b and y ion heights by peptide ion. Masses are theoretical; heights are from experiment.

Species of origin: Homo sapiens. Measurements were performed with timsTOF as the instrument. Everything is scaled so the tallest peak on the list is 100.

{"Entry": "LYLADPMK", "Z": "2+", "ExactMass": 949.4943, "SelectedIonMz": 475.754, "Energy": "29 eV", "ms2": [[277.155,39,"b2+"],[278.153,20,"y2+"],[375.206,100,"y3+"],[390.239,14,"b3+"],[490.233,24,"y4+"],[561.270,82,"y5+"],[674.354,67,"y6+"],[837.417,43,"y7+"]]}

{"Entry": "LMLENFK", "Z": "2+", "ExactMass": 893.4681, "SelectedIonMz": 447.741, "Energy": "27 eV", "ms2": [[245.132,39,"b2+"],[358.216,16,"b3+"],[408.224,14,"y3+"],[537.267,39,"y4+"],[781.391,100,"y6+"]]}

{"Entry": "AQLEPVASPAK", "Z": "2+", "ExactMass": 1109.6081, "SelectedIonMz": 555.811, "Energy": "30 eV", "ms2": [[200.103,4,"b2+"],[313.187,10,"b3+"],[315.203,13,"y3+"],[402.235,10,"y4+"],[442.230,15,"b4+"],[473.272,13,"y5+"],[539.282,3,"b5+"],[572.340,9,"y6+"],[638.351,2,"b6+"],[669.393,100,"y7+"],[709.388,2,"b7+"],[796.420,3,"b8+"],[798.436,51,"y8+"],[911.520,54,"y9+"],[964.510,4,"b10+"]]}

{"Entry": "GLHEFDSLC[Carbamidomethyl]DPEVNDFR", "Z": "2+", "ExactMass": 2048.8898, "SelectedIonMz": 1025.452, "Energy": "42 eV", "ms2": [[322.187,54,"y2+"],[437.214,54,"y3+"],[584.283,34,"b5+"],[699.310,100,"b6+"],[786.342,56,"b7+"],[899.426,32,"b8+"],[991.448,47,"y8+"],[1174.483,44,"b10+"],[1466.622,41,"y12+"]]}

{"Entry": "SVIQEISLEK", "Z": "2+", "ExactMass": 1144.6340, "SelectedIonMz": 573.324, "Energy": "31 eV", "ms2": [[276.155,31,"y2+"],[389.239,30,"y3+"],[476.271,55,"y4+"],[557.293,28,"b5+"],[589.356,22,"y5+"],[718.398,46,"y6+"],[757.409,26,"b7+"],[846.457,100,"y7+"],[870.493,22,"b8+"],[959.541,67,"y8+"],[1058.609,24,"y9+"]]}

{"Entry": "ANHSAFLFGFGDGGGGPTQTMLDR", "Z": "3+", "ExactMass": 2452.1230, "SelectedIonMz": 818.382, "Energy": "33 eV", "ms2": [[290.146,96,"y2+"],[323.146,45,"b3+"],[403.230,68,"y3+"],[410.178,44,"b4+"],[481.215,71,"b5+"],[481.242,45,"y8++"],[509.753,80,"y9++"],[534.270,42,"y4+"],[538.264,58,"y10++"],[546.767,88,"b10++"],[566.774,45,"y11++"],[575.277,73,"b11++"],[628.284,57,"b6+"],[632.791,97,"b12++"],[635.318,99,"y5+"],[652.799,55,"y13++"],[661.302,40,"b13++"],[681.309,90,"y14++"],[689.812,53,"b14++"],[718.323,58,"b15++"],[741.368,71,"b7+"],[754.844,95,"y15++"],[763.377,81,"y6+"],[783.354,36,"y16++"],[856.888,69,"y17++"],[864.424,80,"y7+"],[888.436,79,"b8+"],[945.458,83,"b9+"],[960.437,62,"b20++"],[961.477,36,"y8+"],[1018.499,42,"y9+"],[1022.483,24,"y20++"],[1065.999,100,"y21++"],[1075.520,54,"y10+"],[1082.500,27,"b22++"],[1092.526,22,"b10+"],[1132.542,79,"y11+"],[1149.548,33,"b11+"],[1189.563,24,"y12+"],[1191.550,22,"y23++"],[1264.575,21,"b12+"],[1321.596,31,"b13+"],[1361.611,30,"y14+"],[1378.617,26,"b14+"]]}

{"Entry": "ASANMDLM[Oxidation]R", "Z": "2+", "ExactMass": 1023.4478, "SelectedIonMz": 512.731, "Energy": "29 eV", "ms2": [[322.154,34,"y2+"],[344.156,42,"b4+"],[435.238,23,"y3+"],[475.197,17,"b5+"],[550.265,67,"y4+"],[681.306,100,"y5+"],[703.308,31,"b7+"],[795.349,71,"y6+"],[866.386,52,"y7+"],[953.418,13,"y8+"]]}

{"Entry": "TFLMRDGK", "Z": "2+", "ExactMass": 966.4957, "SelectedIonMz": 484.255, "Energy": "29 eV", "ms2": [[249.123,26,"b2+"],[319.161,28,"y3+"],[475.262,29,"y4+"],[606.303,100,"y5+"],[649.349,6,"b5+"],[719.387,27,"y6+"],[821.397,10,"b7+"],[866.455,29,"y7+"]]}